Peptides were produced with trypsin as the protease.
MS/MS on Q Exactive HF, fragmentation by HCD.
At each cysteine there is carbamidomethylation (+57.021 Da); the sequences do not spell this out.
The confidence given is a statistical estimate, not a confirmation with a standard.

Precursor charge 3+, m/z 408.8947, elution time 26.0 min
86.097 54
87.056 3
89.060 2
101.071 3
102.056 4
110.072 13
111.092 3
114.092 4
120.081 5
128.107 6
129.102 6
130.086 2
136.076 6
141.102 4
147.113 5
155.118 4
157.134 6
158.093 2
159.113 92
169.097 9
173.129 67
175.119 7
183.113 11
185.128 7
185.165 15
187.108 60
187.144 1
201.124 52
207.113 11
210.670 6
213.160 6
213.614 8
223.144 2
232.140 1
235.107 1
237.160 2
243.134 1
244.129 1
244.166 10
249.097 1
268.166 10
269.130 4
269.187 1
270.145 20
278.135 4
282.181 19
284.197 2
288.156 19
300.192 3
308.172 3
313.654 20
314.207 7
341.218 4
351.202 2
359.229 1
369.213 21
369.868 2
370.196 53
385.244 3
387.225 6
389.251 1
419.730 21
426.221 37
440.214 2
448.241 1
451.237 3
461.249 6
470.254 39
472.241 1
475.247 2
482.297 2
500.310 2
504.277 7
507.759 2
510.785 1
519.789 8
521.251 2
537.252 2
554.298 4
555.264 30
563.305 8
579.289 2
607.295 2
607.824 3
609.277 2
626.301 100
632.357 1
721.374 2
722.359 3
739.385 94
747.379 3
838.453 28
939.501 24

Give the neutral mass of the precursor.
The m/z less the proton mass (1.00728), all multiplied by 3, is 1223.662 Da.

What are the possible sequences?
VSVTVIAEHGGR (99%)

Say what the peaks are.
immonium L/I (86.097); immonium E (102.056); immonium H (110.072); int. IA-CO (157.134); y1-NH3 (158.093); a2 (159.113); b2-H2O (169.097); int. VT-CO (173.129); y1 (175.119); int. VT-H2O (183.113); int. IA (185.128); int. VI-CO (185.165); b2 (187.108); int. VT (201.124); int. VI (213.160); y4^2 (213.614); y2 (232.140); b3-H2O (268.166); y5-H2O^2 (269.130); int. SVT-H2O (270.145); y5^2 (278.135); int. VTV-H2O (282.181); int. VIA (284.197); int. SVT (288.156); int. VTV (300.192); y6^2 (313.654); int. TVI (314.207); a4 (359.229); b4-H2O (369.213); y7^2 (370.196); int. TVIA (385.244); b4 (387.225); y8^2 (419.730); y4 (426.221); y9-H2O^2 (461.249); y9^2 (470.254); y10-H2O^2 (510.785); y10^2 (519.789); y5-H2O (537.252); y11-H2O^2 (554.298); y5 (555.264); y11^2 (563.305); y6-NH3 (609.277); y6 (626.301); y7-H2O (721.374); y7-NH3 (722.359); y7 (739.385); y8 (838.453); y9 (939.501)

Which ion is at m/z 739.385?
The m/z 739.385 peak is y7, meaning the last 7 residues (IAEHGGR), charge 1+.

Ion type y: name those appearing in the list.
y1, y2, y4, y5, y6, y7, y8, y9, y10 and y11.

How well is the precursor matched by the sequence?
By calculation the m/z is 408.8947, which means an error of 0.0 ppm.